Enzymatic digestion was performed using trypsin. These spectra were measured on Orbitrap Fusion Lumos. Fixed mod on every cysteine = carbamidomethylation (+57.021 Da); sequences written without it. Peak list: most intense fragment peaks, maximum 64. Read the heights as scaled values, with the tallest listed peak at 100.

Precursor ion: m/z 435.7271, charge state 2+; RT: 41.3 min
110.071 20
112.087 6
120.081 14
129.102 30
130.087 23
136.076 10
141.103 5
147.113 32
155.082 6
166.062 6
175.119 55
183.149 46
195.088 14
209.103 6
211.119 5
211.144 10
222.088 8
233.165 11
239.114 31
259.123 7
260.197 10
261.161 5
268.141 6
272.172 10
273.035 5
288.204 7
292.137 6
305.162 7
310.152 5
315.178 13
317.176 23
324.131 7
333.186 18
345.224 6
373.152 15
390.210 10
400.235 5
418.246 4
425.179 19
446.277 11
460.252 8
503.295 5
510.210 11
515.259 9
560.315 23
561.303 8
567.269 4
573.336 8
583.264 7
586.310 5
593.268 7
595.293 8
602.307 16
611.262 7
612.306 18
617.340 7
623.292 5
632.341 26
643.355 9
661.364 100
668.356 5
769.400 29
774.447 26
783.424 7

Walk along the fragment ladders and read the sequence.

Charge 2+ and m/z 435.7271 put the neutral mass of the precursor at 869.440 Da.

y ladder from the C-terminus, baseline water + proton = 19.018:
y1 147.113: +128.095 = K
y2 260.197: +113.084 = L/I
y3 446.277: +186.080 = W
y4 561.303: +115.026 = D
y5 632.341: +71.038 = A
y6 769.400: +137.059 = H
From the final y ion to the whole peptide (MH+): 101.05 = T

b ladder from the N-terminus, baseline proton = 1.007:
b2 239.114: +238.107 = a gap, perhaps H + T
b3 310.152: +71.038 = A
b4 425.179: +115.027 = D
b5 611.262: +186.083 = W
End of the b ladder to MH+ - H2O: 241.17 = a gap, perhaps K + L/I

Spectrum assigned to THADWLK (calc. 869.440 Da). Telling L from I takes more than these masses.

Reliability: secure
What each peak is: y1 (147.113), b2 (239.114), y1-H2O (129.102), y6 (769.400), y5 (632.341), y1-NH3 (130.087), imm. H (110.071), b4 (425.179), int(ADW) (373.152), y3 (446.277), int(HADW) (510.210), y2 (260.197), y4 (561.303), int(HAD) (324.131), b5 (611.262), a5 (583.264), b3 (310.152), a2 (211.119)